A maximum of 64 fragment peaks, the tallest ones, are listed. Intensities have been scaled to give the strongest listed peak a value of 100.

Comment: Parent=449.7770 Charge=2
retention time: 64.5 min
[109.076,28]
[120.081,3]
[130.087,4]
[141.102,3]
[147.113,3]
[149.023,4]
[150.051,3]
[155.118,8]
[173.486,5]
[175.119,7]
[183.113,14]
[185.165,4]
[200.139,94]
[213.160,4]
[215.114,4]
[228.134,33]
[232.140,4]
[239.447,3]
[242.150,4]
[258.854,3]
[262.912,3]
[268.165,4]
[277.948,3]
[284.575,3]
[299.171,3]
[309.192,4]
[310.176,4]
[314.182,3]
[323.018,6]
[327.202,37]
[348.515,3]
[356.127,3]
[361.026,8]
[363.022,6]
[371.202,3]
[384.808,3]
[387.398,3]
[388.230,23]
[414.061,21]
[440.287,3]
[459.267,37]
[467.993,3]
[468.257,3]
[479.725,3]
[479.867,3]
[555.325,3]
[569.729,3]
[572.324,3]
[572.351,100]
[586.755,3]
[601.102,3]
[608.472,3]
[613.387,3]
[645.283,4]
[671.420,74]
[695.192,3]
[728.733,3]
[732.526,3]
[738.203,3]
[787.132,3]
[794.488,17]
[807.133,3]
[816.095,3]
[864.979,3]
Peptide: NLVLAGVGR
Certainty: 0.99
Mods: none
Elemental formula: C39H71N13O11
Monoisotopic mass: 897.5396 Da
Error: -0.2 ppm
Backbone bonds with an ion: 6 of 8
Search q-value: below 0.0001
Organism: Chlamydomonas reinhardtii
Order not shown by the fragments: N1-L2, G6-V7
Labelled peaks:
- 175.119: y1
- 185.165: int LV-CO
- 200.139: a2
- 213.160: int LV
- 215.114: y2-NH3
- 228.134: b2
- 232.140: y2
- 242.150: int LAG
- 309.192: b3-H2O
- 310.176: b3-NH3
- 314.182: y3-NH3
- 327.202: b3
- 371.202: y4-NH3
- 388.230: y4
- 440.287: b4
- 459.267: y5
- 555.325: y6-NH3
- 572.351: y6
- 671.420: y7

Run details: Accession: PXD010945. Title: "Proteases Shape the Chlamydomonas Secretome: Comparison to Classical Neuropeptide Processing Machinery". The analysed material came from Chlamydomonas reinhardtii. Recorded for this sample: material: soluble secretome of mating gametes; extract: SDS-PAGE gel slice, tryptic digest. Digestion protease: trypsin. The mass spectrometer used for acquisition was Orbitrap Fusion.